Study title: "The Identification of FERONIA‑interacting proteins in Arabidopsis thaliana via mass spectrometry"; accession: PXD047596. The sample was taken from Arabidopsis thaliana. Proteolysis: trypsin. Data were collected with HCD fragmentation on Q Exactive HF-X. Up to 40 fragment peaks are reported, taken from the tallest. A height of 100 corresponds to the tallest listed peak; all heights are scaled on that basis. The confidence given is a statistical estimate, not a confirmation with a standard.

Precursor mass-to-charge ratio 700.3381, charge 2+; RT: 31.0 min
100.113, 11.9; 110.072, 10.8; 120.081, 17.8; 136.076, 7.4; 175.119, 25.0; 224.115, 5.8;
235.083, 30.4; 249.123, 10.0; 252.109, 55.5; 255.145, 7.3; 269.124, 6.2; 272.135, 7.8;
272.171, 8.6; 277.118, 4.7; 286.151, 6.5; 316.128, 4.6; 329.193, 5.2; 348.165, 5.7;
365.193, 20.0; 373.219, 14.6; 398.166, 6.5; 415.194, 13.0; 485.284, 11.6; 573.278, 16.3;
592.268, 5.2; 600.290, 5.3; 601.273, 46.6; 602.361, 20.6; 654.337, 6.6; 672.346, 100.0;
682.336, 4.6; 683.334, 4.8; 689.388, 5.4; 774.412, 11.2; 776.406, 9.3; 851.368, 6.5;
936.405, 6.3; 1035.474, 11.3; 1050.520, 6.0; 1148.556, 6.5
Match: NHIVTEW(+31.99)DTPR
Probability: 85%
Other possibilities: anything else, probability 15%
PTMs: dioxidation on W7
Molecular formula: C60H90N18O21
Precursor mass error: +6.3 ppm
Matched intensity: 36%
Neutral mass: 1398.662 Da
Matched peaks:
- 175.119: y1
- 272.171: y2
- 373.219: y3
- 936.405: y7
- 1035.474: y8
- 1148.556: y9
- 252.109: b2
- 365.193: b3
- 255.145: y2-NH3
- 235.083: b2-NH3
- 348.165: b3-NH3
- 224.115: a2
- 110.072: immonium H